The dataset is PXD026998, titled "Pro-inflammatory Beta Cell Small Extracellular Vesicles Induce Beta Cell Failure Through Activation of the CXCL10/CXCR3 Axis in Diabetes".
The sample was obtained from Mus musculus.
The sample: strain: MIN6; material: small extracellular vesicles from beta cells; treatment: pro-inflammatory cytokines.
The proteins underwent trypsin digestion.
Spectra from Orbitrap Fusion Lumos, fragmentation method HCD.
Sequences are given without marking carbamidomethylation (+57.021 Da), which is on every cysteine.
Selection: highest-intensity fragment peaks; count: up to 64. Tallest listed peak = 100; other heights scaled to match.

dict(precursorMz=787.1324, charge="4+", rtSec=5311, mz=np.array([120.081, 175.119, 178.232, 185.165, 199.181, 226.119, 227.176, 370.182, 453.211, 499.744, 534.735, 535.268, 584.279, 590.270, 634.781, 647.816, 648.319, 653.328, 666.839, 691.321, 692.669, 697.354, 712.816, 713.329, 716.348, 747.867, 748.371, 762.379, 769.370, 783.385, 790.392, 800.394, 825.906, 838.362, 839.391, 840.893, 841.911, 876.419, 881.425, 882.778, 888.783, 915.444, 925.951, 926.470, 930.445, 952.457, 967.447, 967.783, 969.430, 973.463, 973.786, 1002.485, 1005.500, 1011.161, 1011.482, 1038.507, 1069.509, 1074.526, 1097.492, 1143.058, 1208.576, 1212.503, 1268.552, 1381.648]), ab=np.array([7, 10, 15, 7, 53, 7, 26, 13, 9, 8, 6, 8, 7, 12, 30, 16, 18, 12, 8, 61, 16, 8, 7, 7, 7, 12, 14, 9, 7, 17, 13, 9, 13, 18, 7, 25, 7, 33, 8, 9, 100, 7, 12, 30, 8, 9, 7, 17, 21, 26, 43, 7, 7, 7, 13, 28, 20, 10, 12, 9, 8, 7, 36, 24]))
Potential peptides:
1. LLEM[Oxidation]NLMHAPQVADAILGNQMFTHYDR picked at isotope +1 (0.85)
Modifications: oxidation on M4; Measured neutral mass: 3144.500 Da (M+1 peak); Order taken from the database: N5-H8, P10-Q11, G18-N19, M21-F22
Fragment annotation:
m/z 175.119: y1
m/z 453.211: y3
m/z 590.270: y4
m/z 691.321: y5
m/z 969.430: y7
m/z 1097.492: y8
m/z 1268.552: y10
m/z 634.781: y10++
m/z 1381.648: y11
m/z 747.867: y12++
m/z 783.385: y13++
m/z 840.893: y14++
m/z 876.419: y15++
m/z 925.951: y16++
m/z 1038.507: y18++
m/z 692.669: y18+++
m/z 716.348: y19+++
m/z 881.425: y23+++
m/z 930.445: y24+++
m/z 973.463: y25+++
m/z 1011.161: y26+++
m/z 227.176: b2
m/z 499.744: b8++
m/z 1069.509: b9
m/z 535.268: b9++
m/z 647.816: b11++
m/z 697.354: b12++
m/z 790.392: b14++
m/z 825.906: b15++
m/z 952.457: b25+++
m/z 199.181: a2
m/z 226.119: int PQ
m/z 120.081: Imm-F
m/z 648.319: b11++ M+1
m/z 748.371: y12++ M+1